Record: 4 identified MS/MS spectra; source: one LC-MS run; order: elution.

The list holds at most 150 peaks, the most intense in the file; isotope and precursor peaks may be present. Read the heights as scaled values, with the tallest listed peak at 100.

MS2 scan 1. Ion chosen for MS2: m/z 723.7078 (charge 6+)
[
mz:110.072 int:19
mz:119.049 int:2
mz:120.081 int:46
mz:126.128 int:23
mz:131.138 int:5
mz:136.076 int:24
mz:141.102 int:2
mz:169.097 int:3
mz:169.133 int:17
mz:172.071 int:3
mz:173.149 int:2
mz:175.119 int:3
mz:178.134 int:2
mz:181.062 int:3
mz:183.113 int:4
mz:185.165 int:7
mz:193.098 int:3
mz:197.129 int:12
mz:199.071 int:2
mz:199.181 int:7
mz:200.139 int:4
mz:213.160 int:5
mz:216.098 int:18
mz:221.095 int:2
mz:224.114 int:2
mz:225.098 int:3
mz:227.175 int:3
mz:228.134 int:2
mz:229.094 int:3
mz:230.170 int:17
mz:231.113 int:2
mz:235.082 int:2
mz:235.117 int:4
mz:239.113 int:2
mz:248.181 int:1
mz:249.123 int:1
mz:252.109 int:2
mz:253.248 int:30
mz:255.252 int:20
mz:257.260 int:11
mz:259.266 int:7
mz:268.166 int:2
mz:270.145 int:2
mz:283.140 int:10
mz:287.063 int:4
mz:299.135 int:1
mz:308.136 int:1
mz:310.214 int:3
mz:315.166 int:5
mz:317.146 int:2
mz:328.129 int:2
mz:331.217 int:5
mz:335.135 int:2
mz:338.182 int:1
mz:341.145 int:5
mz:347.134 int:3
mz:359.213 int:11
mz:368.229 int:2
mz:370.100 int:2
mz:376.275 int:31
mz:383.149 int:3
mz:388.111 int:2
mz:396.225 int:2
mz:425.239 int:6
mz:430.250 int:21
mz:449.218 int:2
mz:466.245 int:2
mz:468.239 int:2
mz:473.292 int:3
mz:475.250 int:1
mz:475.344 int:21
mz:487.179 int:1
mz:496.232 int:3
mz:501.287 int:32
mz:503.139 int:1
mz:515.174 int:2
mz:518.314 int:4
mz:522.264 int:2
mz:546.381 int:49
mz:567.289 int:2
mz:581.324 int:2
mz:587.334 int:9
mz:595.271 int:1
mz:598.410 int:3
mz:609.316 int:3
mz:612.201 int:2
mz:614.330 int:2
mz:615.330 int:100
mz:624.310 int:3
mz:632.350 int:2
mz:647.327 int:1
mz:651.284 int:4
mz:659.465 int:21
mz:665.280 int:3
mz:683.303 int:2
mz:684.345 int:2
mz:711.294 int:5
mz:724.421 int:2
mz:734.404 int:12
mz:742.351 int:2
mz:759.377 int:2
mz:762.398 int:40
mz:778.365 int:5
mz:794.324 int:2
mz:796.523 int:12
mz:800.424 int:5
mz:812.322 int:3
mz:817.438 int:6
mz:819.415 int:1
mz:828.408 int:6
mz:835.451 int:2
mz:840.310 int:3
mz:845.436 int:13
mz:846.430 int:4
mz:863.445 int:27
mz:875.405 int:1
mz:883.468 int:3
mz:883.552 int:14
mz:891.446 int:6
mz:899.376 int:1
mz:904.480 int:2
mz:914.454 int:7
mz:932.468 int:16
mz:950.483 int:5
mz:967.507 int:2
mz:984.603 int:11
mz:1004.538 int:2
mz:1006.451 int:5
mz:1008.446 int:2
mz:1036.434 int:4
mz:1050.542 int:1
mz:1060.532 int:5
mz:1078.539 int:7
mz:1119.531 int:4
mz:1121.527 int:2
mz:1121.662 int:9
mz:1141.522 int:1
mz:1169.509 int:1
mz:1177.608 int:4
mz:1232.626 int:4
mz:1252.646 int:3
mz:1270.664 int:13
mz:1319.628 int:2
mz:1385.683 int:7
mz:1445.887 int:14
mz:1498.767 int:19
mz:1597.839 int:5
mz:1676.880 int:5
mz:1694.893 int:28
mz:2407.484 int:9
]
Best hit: [+229.1629]-EAANFTSQVIIMNHPGQIGNGYAPVLDC[+45.9877]HTSHIAVK[+229.1629] (0.90)
Precursor neutral mass: 4336.203 Da
Matched peaks:
y1 376.28
y2 475.34
y3 546.38
y4 659.47
y5 796.52
y6 883.55
y7 984.60
y8 1121.66
y9 1270.66
y10 1385.68
y11 1498.77
y12 1597.84
y13 1694.89
y14++ 883.47
b1 359.21
b2 430.25
b3 501.29
b4 615.33
b5 762.40
b6 863.45
b7 950.48
b8 1078.54
b9 1177.61
y9-H2O 1252.65
y10-H2O++ 684.35
y13-H2O 1676.88
b6-H2O 845.44
b7-H2O 932.47
b8-H2O 1060.53
a1 331.22
a3 473.29
a4 587.33
a5 734.40
a6 835.45
a8 1050.54
int AP-CO 141.10
int AP 169.10
int PV-CO 169.13
int GN 172.07
int VI-CO 185.17
int PV 197.13
int II-CO 199.18
int QV-CO 200.14
int VI 213.16
int SQ 216.10
int NH-CO 224.11
int SH 225.10
int II 227.18
int QV 228.13
int GNG 229.09
int FT-H2O 231.11
int HP 235.12
int HT 239.11
int FT 249.12
int NH 252.11
int APV 268.17
int PGQ 283.14
int C[+45.9877]H 287.06
int TSQ-H2O 299.14
int PVL 310.21
int SQV 315.17
int TSQ 317.15
int NGY 335.14
int SHI 338.18
int C[+45.9877]HT-H2O 370.10
int MNH 383.15
int C[+45.9877]HT 388.11
int PGQI 396.23
int PVLD 425.24
int IMNH 496.23
int DC[+45.9877]HT 503.14
int LDC[+45.9877]H 515.17
int PGQIGN 567.29
int PVLDC[+45.9877]H 711.29
immonium H 110.07
immonium F 120.08
immonium Y 136.08
whole tag 230.17
reporter 126.13
reporter 131.14

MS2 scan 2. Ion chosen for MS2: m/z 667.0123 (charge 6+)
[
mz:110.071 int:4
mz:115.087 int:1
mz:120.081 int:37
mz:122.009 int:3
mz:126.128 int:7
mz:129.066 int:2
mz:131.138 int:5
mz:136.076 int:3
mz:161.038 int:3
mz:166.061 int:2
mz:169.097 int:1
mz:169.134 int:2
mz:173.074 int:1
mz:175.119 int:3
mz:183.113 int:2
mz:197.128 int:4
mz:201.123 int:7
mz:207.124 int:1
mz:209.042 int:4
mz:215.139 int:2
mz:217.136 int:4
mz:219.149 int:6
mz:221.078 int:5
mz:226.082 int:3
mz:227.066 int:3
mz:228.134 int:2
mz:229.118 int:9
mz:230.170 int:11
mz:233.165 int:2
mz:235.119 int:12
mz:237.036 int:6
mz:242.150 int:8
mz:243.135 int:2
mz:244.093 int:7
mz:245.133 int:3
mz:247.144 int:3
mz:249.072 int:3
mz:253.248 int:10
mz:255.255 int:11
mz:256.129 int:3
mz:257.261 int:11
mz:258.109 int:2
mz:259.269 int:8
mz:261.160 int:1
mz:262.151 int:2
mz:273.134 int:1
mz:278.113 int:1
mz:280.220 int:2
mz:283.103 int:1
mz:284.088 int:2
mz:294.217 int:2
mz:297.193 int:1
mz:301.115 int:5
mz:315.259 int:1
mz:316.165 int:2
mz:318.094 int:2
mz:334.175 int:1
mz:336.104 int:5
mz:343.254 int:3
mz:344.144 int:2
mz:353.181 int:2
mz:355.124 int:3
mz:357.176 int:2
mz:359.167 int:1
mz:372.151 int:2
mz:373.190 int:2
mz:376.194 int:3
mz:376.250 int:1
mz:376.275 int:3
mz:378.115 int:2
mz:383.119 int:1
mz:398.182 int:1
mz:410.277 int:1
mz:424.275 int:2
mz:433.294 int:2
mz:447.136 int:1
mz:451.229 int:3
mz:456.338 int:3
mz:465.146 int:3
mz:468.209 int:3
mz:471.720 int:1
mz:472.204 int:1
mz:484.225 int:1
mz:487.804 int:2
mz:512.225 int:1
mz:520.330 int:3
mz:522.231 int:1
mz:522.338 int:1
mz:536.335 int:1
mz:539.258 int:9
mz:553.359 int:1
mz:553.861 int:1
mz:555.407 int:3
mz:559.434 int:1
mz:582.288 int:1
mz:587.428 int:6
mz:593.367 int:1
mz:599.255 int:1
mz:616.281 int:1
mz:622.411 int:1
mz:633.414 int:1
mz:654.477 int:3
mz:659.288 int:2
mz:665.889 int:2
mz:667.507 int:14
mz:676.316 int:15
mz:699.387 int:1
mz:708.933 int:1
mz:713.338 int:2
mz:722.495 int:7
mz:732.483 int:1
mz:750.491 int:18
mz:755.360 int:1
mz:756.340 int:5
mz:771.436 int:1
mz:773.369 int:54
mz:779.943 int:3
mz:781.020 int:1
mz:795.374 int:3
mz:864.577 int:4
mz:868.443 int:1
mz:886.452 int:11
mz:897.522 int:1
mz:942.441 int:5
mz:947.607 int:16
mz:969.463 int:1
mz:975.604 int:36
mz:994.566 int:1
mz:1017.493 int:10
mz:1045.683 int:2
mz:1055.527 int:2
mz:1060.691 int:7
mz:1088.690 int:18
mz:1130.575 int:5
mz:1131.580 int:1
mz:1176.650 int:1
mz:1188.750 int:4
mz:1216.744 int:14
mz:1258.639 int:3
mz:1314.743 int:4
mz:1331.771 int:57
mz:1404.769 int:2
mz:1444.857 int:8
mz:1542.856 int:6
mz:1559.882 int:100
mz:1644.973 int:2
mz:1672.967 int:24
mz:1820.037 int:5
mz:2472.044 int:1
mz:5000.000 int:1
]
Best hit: [+229.1629]-K[+229.1629]YPQLQDLDLFVSC[+45.9877]VEINEGALMLPHYNSR (0.90)
Precursor neutral mass: 3996.030 Da
Matched peaks:
y1 175.12
y2 262.15
y3 376.19
y4 539.26
y5 676.32
y6 773.37
y7 886.45
y8 1017.49
y9 1130.58
y11 1258.64
b1 587.43
b1++ 294.22
b2 750.49
b3++ 424.28
b4 975.60
b5 1088.69
b6 1216.74
b7 1331.77
b8 1444.86
b9 1559.88
b10 1672.97
b11 1820.04
y3-NH3 359.17
y4-NH3 522.23
y5-NH3 659.29
y6-H2O 755.36
y6-NH3 756.34
y7-H2O 868.44
b2-H2O 732.48
b5-NH3++ 536.34
b7-NH3 1314.74
b9-NH3 1542.86
b9-H2O++ 771.44
b13-H2O++ 994.57
a1 559.43
a2 722.50
a4 947.61
a5 1060.69
a6 1188.75
a10 1644.97
int GA 129.07
int DL-CO 201.12
int PH-CO 207.12
int SC[+45.9877]-CO 209.04
int EI-CO 215.14
int LM-CO 217.14
int FV-CO 219.15
int C[+45.9877]V-CO 221.08
int IN 228.13
int DL 229.12
int LF-CO 233.17
int PH 235.12
int SC[+45.9877] 237.04
int QL 242.15
int EI 243.14
int QD 244.09
int LM 245.13
int FV 247.14
int C[+45.9877]V 249.07
int EGA 258.11
int LF 261.16
int YN 278.11
int NEG-H2O 283.10
int NEG 301.12
int FVS-H2O 316.17
int VSC[+45.9877]-H2O 318.09
int FVS 334.18
int VSC[+45.9877] 336.10
int DLD 344.14
int LQD 357.18
int NEGA 372.15
int GALM 373.19
int C[+45.9877]VE 378.12
int PHY 398.18
int SC[+45.9877]VE 465.15
int QDLD 472.20
int PHYN 512.23
int PQLQD 582.29
int PHYNS 599.26
immonium H 110.07
immonium F 120.08
immonium Y 136.08
whole tag 230.17
reporter 126.13
reporter 131.14
y9 iso1 1131.58

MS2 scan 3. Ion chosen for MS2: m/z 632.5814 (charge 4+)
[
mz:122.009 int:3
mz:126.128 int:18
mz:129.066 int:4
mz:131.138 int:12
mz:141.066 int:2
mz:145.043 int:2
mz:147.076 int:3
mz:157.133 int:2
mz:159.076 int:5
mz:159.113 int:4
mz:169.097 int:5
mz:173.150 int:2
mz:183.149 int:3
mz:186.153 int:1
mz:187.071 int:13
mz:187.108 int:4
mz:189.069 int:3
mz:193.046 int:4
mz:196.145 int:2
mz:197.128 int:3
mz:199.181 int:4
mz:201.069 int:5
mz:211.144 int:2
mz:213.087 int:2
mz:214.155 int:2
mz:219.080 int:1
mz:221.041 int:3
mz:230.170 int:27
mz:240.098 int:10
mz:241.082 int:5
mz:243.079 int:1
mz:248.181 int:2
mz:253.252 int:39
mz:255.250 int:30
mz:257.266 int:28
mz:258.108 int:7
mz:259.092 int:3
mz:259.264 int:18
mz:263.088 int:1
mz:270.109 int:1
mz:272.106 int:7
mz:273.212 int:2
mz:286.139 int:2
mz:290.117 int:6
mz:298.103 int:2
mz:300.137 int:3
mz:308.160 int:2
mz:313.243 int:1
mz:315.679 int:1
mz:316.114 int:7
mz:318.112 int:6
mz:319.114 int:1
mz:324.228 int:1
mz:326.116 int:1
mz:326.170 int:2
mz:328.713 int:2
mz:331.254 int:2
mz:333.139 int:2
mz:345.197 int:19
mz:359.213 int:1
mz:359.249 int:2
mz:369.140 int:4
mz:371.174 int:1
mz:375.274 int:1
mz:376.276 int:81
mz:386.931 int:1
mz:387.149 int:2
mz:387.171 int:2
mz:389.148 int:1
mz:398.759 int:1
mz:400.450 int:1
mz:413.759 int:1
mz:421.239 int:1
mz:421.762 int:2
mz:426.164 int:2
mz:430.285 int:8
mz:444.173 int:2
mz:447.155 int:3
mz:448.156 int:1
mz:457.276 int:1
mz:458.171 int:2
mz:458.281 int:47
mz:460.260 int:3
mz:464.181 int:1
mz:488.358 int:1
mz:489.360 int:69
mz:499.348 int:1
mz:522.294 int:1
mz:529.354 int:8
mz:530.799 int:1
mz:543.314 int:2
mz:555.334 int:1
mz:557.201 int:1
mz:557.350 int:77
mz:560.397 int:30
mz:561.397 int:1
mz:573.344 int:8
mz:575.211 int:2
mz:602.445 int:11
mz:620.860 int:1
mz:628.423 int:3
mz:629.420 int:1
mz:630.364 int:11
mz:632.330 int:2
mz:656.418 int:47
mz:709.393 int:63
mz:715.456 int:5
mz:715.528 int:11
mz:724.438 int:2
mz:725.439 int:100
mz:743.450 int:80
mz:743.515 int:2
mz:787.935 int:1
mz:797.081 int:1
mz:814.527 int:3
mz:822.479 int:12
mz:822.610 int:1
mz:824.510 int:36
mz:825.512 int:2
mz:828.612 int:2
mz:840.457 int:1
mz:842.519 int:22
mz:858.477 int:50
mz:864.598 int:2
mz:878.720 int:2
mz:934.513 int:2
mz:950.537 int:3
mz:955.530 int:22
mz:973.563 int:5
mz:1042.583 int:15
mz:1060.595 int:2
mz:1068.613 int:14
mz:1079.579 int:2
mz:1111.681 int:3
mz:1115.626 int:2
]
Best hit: [+229.1629]-DLVVSVMSAMGEEQIC[+45.9877]ALK[+229.1629] (0.90)
Organism: Pisum sativum; Precursor neutral mass: 2526.296 Da
Matched peaks:
y1 376.28
y2 489.36
y3 560.40
y4 709.39
y5 822.48
y6 950.54
y7 1079.58
b1 345.20
b2 458.28
b3 557.35
b4 656.42
b5 743.45
b6 842.52
b7 973.56
b8 1060.60
y1-NH3 359.25
b5-H2O 725.44
b6-H2O 824.51
b8-H2O 1042.58
a2 430.29
a3 529.35
a4 628.42
a5 715.46
a6 814.53
int SA-H2O 141.07
int SA 159.08
int VS-CO 159.11
int VS-H2O 169.10
int GE 187.07
int VS 187.11
int MG 189.07
int C[+45.9877]A-CO 193.05
int MS-H2O 201.07
int MS 219.08
int C[+45.9877]A 221.04
int EQ-H2O 240.10
int EE-H2O 241.08
int EQ 258.11
int EE 259.09
int IC[+45.9877] 263.09
int MSA-H2O 272.11
int MSA 290.12
int GEE-H2O 298.10
int GEE 316.11
int MGE 318.11
int EEQ-H2O 369.14
int EEQ 387.15
int AMGE 389.15
int GEEQ 444.17
int MGEE 447.16
whole tag 230.17
reporter 126.13
reporter 131.14
int MGE iso1 319.11
int MGEE iso1 448.16
y3 iso1 561.40
b6-H2O iso1 825.51

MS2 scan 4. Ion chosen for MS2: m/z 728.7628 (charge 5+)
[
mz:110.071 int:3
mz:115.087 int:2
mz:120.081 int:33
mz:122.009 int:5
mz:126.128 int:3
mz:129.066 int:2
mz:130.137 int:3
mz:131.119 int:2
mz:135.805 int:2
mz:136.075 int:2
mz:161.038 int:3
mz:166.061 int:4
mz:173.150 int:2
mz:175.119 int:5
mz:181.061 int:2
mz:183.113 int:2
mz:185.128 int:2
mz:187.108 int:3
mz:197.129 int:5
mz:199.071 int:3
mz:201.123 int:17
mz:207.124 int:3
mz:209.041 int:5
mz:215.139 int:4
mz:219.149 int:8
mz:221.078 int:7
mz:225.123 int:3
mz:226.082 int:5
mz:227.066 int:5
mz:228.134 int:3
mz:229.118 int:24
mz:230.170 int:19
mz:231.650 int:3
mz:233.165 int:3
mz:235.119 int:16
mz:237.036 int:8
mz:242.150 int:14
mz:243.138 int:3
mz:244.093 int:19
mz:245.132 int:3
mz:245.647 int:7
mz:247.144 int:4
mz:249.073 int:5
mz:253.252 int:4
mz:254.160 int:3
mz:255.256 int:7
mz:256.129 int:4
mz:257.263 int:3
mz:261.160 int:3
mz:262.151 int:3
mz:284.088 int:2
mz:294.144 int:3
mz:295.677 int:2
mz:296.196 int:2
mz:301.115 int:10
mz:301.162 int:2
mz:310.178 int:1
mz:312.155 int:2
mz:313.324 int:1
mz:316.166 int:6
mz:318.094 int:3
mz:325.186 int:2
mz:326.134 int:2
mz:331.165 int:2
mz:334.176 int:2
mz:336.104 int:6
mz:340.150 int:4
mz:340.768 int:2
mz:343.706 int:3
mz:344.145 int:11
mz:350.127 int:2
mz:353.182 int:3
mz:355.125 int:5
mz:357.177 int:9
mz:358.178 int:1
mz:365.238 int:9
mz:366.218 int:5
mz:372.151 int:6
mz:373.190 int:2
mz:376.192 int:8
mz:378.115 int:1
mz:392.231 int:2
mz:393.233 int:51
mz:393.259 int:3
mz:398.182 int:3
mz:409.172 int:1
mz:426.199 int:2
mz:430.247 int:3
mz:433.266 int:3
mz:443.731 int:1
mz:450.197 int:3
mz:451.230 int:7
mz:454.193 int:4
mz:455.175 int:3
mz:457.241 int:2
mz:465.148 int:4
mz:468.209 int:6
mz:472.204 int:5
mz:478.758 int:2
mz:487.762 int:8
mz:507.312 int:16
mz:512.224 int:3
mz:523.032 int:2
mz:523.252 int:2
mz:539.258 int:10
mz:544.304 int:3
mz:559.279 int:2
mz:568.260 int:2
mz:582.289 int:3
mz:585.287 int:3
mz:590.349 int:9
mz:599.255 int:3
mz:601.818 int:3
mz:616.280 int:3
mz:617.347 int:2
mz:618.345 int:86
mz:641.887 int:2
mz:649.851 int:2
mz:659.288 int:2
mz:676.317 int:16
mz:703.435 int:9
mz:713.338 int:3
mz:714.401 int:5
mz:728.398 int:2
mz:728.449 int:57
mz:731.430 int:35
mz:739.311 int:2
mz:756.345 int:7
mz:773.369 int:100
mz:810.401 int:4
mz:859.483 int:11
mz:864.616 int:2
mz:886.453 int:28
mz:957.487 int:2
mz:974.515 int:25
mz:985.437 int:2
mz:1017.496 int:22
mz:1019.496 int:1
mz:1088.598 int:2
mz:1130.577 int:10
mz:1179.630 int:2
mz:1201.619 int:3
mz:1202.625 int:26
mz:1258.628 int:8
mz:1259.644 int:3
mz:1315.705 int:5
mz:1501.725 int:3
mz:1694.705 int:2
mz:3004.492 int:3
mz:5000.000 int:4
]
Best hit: [+229.1629]-YPQLQDLDLFVSC[+45.9877]VEINEGALMLPHYNSR (0.90)
Precursor neutral mass: 3638.778 Da
Matched peaks:
y1 175.12
y2 262.15
y3 376.19
y4 539.26
y5 676.32
y6 773.37
y7 886.45
y7++ 443.73
y8 1017.50
y9 1130.58
y10 1201.62
y11 1258.63
y13 1501.73
b1 393.23
b3 618.35
b4 731.43
b5 859.48
b6 974.52
b8 1202.63
b9 1315.71
y5-NH3 659.29
y6-NH3 756.35
b4-NH3 714.40
b6-NH3 957.49
a1 365.24
a3 590.35
a4 703.44
int GA 129.07
int AL 185.13
int VS 187.11
int DL-CO 201.12
int PH-CO 207.12
int SC[+45.9877]-CO 209.04
int FV-CO 219.15
int C[+45.9877]V-CO 221.08
int IN 228.13
int DL 229.12
int LF-CO 233.17
int PH 235.12
int SC[+45.9877] 237.04
int QL 242.15
int QD 244.09
int LM 245.13
int FV 247.14
int C[+45.9877]V 249.07
int LF 261.16
int NEG 301.12
int FVS-H2O 316.17
int VSC[+45.9877]-H2O 318.09
int FVS 334.18
int VSC[+45.9877] 336.10
int DLD 344.15
int LQD 357.18
int NEGA 372.15
int GALM 373.19
int C[+45.9877]VE 378.12
int PHY 398.18
int SC[+45.9877]VE 465.15
int QDLD 472.20
int PHYN 512.22
int PQLQD 582.29
int PHYNS 599.26
immonium H 110.07
immonium F 120.08
immonium Y 136.08
whole tag 230.17
reporter 126.13
reporter 130.14
int LQD iso1 358.18

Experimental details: Species of origin: Lathyrus oleraceus subsp. oleraceus. Conditions of this sample: material: seed protein isolate. Enzyme used for proteolysis: trypsin. Instrument for these spectra: Q Exactive.